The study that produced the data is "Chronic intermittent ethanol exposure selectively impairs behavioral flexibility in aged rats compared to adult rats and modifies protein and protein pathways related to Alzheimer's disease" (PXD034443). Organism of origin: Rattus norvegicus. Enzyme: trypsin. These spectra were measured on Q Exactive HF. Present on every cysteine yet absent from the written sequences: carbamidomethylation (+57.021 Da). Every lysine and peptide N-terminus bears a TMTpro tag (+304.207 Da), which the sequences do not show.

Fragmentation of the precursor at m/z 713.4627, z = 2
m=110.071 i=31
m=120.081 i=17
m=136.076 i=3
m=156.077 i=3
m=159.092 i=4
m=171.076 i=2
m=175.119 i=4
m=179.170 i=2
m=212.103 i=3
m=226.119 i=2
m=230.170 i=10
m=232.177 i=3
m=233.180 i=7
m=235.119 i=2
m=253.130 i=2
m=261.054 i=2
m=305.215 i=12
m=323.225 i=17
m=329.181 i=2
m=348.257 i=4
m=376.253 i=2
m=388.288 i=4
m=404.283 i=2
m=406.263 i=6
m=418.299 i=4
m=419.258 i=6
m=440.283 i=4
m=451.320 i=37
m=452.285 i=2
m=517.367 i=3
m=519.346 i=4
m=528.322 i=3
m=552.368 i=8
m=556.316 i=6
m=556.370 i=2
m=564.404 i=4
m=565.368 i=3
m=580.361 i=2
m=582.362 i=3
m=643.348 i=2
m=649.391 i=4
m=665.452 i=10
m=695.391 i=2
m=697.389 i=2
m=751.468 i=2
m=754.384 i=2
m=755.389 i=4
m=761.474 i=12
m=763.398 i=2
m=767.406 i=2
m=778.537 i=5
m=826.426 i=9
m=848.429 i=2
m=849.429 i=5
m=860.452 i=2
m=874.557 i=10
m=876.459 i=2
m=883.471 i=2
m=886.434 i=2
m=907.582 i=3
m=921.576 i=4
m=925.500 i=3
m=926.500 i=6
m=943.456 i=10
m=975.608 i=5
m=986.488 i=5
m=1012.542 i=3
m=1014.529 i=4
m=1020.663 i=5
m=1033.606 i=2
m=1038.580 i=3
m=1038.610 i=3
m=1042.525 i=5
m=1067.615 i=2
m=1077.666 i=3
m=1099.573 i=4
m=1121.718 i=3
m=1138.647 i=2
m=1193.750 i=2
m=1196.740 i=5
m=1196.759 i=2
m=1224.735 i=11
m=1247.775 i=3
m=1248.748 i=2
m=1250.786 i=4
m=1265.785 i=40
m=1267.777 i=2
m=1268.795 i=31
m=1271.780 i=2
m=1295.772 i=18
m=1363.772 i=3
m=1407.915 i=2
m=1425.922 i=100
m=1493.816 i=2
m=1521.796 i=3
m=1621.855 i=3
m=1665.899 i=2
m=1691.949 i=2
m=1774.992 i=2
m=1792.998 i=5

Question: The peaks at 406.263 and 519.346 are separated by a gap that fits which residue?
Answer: The observed gap, 113.083, agrees with the residue mass of leucine or isoleucine (L/I), 113.084.

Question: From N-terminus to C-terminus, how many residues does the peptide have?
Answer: It has 7 residues.

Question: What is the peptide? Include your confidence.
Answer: TLEILTK [90%] or TLELITK [10%]
I/L variants: identical fragment masses.

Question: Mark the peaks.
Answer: 305.22: cleaved tag, 406.26: b1, 451.32: y1, 519.35: b2, 552.37: y2, 665.45: y3, 761.47: b4, 778.54: y4, 874.56: b5, 907.58: y5, 975.61: b6, 1020.66: y6, 1425.92: precursor

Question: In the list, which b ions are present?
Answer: b1, b2, b4, b5 and b6.

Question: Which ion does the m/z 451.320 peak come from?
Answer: At m/z 451.320 the ion is y1, which denotes the last residue (K), charge 1+.